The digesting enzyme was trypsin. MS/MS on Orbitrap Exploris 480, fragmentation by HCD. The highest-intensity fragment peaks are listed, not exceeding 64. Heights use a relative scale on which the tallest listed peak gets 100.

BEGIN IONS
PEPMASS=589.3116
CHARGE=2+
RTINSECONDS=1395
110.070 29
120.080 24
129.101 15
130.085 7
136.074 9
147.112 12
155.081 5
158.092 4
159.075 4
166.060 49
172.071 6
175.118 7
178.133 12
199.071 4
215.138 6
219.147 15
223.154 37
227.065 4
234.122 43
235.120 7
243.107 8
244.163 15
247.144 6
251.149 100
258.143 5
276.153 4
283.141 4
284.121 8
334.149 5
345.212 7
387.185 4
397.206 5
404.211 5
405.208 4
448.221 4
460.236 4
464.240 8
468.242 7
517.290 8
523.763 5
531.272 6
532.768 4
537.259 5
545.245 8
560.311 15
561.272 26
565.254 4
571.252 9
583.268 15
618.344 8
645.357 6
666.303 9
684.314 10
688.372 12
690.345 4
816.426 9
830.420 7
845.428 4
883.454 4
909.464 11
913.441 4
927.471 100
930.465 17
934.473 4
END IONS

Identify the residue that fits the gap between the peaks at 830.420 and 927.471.
The gap equals 97.051 and corresponds to proline (P), which has a residue mass of 97.053.

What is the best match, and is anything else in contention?
LHPGELADTPK (prob. 99%)

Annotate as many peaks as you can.
147.112 → y1
244.163 → y2
345.212 → y3
460.236 → y4
531.272 → y5
830.420 → y8
927.471 → y9
464.240 → y9++
532.768 → y10++
251.149 → b2
129.101 → y1-H2O
130.085 → y1-NH3
909.464 → y9-H2O
523.763 → y10-H2O++
223.154 → a2
155.081 → int. PG
284.121 → int. PGE
397.206 → int. PGEL
468.242 → int. PGELA
583.268 → int. PGELAD
110.070 → imm H

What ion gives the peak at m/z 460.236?
m/z 460.236 represents y4, namely the last 4 residues (DTPK), charge 1+.